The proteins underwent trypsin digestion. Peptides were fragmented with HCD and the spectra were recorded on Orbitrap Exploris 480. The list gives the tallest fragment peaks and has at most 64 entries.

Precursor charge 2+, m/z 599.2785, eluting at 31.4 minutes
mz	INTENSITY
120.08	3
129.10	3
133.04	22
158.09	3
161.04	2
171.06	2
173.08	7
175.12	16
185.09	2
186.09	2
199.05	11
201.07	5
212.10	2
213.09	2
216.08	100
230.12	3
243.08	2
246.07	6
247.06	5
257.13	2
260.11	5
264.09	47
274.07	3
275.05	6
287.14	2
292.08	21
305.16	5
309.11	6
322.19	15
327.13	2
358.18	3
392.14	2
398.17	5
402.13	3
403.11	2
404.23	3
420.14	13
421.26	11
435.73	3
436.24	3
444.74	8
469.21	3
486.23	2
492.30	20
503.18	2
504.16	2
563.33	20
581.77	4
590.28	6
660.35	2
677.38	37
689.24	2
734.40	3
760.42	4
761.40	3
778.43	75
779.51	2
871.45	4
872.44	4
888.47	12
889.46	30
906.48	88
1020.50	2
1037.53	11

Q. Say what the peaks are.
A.
  175.12 y1+ +R
  322.19 y2+ +F
  421.26 y3+ +V
  492.30 y4+ +A
  563.33 y5+ +A
  677.38 y6+ +N
  778.43 y7+ +T
  906.48 y8+ +Q
  1037.53 y9+ +M
  292.08 b2+ +C[+57.0215]M
  420.14 b3+ +Q
  158.09 y1-NH3+
  305.16 y2-NH3+
  404.23 y3-NH3+
  660.35 y6-NH3+
  760.42 y7-H2O+
  761.40 y7-NH3+
  888.47 y8-H2O+
  889.46 y8-NH3+
  444.74 y8-H2O++
  1020.50 y9-NH3+
  274.07 b2-H2O+
  402.13 b3-H2O+
  403.11 b3-NH3+
  503.18 b4-H2O+
  504.16 b4-NH3+
  689.24 b6-NH3+
  133.04 a1+
  264.09 a2+
  392.14 a3+
  590.28 precursor-H2O++
  186.09 int NA
  212.10 int QT-H2O
  230.12 int QT
  257.13 int NAA
  260.11 int MQ
  287.14 int TNA
  358.18 int TNAA
  120.08 F immonium

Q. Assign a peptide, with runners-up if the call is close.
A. C[+57.0215]MQTNAAVFR
Posterior probability: 99%

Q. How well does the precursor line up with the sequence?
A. Expected m/z 599.2788; deviation -0.5 ppm.